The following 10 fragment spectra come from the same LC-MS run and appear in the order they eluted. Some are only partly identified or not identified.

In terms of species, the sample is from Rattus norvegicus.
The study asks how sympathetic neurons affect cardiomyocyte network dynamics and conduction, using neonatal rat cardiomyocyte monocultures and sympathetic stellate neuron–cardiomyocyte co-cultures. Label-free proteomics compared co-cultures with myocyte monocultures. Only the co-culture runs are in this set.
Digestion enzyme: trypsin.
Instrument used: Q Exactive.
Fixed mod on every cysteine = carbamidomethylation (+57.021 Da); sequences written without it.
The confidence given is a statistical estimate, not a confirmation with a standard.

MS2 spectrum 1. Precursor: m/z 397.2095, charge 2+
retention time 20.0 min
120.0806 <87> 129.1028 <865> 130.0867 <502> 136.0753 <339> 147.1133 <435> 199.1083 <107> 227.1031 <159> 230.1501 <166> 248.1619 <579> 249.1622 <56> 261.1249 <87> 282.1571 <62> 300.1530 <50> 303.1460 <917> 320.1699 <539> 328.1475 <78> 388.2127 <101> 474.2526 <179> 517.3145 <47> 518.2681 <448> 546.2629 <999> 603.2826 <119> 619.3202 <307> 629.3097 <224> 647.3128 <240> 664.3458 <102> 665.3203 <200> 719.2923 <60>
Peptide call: unknown

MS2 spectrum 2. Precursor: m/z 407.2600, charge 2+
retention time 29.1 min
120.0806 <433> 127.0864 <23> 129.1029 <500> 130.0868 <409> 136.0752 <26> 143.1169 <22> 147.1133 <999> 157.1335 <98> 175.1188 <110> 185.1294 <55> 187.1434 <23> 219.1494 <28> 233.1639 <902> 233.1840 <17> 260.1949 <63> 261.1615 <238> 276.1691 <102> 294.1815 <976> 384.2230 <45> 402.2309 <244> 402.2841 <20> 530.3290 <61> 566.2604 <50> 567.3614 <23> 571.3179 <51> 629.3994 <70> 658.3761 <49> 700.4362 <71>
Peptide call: LAVKPGTK - moderate
Ion assignments:
120.0806 <433>[none] 127.0864 <23>[none] 129.1029 <500>[y1-H2O] 130.0868 <409>[y1-NH3] 136.0752 <26>[none] 143.1169 <22>[none] 147.1133 <999>[y1] 157.1335 <98>[a2] 175.1188 <110>[none] 185.1294 <55>[b2] 187.1434 <23>[none] 219.1494 <28>[none] 233.1639 <902>[none] 233.1840 <17>[none] 260.1949 <63>[none] 261.1615 <238>[none] 276.1691 <102>[none] 294.1815 <976>[none] 384.2230 <45>[y4-H2O] 402.2309 <244>[y4] 402.2841 <20>[none] 530.3290 <61>[y5] 566.2604 <50>[none] 567.3614 <23>[none] 571.3179 <51>[none] 629.3994 <70>[y6] 658.3761 <49>[none] 700.4362 <71>[y7]

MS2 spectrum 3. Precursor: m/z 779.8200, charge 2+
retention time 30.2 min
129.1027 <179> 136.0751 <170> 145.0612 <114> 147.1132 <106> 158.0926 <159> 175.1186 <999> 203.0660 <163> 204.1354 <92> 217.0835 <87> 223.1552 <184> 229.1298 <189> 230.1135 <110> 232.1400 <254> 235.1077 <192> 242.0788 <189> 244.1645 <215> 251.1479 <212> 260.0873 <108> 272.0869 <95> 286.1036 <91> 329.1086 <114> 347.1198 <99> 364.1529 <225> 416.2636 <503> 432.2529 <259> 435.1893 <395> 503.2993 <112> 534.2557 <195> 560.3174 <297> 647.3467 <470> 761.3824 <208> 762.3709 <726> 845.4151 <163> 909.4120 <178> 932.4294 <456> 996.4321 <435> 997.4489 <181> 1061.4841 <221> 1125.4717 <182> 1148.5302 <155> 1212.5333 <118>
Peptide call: no confident match

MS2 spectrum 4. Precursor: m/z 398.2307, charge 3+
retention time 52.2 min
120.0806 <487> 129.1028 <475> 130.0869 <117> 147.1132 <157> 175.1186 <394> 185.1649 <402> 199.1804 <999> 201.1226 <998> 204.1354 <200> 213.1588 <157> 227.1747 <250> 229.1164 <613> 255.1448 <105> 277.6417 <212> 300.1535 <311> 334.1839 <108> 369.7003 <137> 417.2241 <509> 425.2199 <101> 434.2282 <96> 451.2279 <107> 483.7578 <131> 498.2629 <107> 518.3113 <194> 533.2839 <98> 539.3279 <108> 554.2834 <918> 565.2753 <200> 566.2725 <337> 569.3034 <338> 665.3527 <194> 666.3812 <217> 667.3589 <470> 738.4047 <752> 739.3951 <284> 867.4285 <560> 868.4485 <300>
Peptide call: not identified

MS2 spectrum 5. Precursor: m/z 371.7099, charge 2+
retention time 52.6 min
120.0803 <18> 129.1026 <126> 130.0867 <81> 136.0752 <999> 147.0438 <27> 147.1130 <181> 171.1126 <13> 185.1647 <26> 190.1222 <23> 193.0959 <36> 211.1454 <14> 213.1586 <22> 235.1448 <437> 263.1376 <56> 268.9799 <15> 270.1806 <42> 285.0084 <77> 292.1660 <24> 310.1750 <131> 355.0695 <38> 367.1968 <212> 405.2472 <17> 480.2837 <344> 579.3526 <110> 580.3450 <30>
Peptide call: unassigned

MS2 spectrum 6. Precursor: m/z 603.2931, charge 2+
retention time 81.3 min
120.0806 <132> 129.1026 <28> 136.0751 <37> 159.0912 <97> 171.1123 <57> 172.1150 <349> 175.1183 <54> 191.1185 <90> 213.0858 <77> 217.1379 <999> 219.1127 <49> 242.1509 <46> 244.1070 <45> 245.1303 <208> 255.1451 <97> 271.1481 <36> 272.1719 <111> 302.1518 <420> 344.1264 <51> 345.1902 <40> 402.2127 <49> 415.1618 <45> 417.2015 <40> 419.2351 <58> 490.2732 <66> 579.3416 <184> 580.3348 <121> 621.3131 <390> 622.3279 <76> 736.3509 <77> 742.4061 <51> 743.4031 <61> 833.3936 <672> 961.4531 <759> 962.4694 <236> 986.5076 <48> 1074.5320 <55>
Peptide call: MLQPEERM(+15.99)R - weak
Ion assignments:
120.0806 <132>[none] 129.1026 <28>[none] 136.0751 <37>[none] 159.0912 <97>[none] 171.1123 <57>[none] 172.1150 <349>[none] 175.1183 <54>[y1] 191.1185 <90>[none] 213.0858 <77>[none] 217.1379 <999>[a2] 219.1127 <49>[none] 242.1509 <46>[int LQ] 244.1070 <45>[none] 245.1303 <208>[b2] 255.1451 <97>[none] 271.1481 <36>[none] 272.1719 <111>[none] 302.1518 <420>[none] 344.1264 <51>[none] 345.1902 <40>[a3] 402.2127 <49>[none] 415.1618 <45>[none] 417.2015 <40>[y6(2+)] 419.2351 <58>[none] 490.2732 <66>[none] 579.3416 <184>[none] 580.3348 <121>[none] 621.3131 <390>[none] 622.3279 <76>[none] 736.3509 <77>[y5] 742.4061 <51>[none] 743.4031 <61>[none] 833.3936 <672>[y6] 961.4531 <759>[y7] 962.4694 <236>[none] 986.5076 <48>[none] 1074.5320 <55>[y8]

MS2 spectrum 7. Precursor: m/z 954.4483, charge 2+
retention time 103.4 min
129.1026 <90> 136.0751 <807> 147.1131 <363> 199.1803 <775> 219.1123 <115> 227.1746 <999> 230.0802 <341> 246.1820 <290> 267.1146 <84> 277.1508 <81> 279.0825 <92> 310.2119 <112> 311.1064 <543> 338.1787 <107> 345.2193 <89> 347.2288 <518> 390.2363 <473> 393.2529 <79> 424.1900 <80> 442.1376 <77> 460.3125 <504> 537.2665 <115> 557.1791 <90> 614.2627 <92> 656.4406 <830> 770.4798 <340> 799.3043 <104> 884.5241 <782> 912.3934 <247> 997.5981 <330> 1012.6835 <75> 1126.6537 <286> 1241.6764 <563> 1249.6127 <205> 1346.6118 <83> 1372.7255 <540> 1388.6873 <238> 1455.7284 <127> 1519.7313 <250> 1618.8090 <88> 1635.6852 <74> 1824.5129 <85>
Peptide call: unknown

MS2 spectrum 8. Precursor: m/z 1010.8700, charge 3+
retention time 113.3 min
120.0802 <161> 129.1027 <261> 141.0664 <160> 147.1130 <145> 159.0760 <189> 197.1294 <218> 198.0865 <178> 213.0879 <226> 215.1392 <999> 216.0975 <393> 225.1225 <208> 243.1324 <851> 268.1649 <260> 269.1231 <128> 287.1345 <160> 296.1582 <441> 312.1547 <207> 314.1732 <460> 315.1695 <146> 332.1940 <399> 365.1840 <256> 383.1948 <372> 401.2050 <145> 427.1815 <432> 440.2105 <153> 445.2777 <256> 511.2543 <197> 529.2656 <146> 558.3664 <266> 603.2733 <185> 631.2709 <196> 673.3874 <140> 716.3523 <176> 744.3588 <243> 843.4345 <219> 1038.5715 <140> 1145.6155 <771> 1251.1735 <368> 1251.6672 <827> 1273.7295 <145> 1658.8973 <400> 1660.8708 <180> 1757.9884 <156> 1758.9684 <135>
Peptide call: not identified

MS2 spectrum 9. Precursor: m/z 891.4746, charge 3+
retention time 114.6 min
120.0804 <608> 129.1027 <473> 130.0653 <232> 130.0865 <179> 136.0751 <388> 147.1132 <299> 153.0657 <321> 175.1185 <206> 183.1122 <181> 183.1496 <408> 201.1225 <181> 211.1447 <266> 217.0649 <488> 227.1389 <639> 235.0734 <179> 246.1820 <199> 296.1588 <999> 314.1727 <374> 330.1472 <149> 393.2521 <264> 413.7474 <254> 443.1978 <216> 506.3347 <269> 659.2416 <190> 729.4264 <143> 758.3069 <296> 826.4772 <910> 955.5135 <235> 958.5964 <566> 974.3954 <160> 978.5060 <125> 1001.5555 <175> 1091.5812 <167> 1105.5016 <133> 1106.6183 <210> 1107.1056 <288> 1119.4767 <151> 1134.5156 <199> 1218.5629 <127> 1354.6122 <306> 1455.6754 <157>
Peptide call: no reliable match

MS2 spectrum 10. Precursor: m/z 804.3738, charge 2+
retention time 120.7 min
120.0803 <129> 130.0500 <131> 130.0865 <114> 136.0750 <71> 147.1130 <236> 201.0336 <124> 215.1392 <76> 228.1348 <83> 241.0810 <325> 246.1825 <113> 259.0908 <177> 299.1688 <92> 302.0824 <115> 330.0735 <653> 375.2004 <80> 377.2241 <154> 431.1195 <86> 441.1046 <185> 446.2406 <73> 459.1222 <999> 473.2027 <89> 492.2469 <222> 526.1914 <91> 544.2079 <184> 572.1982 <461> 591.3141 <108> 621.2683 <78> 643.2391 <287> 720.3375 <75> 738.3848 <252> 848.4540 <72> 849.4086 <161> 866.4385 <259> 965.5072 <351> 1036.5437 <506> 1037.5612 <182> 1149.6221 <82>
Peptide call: unknown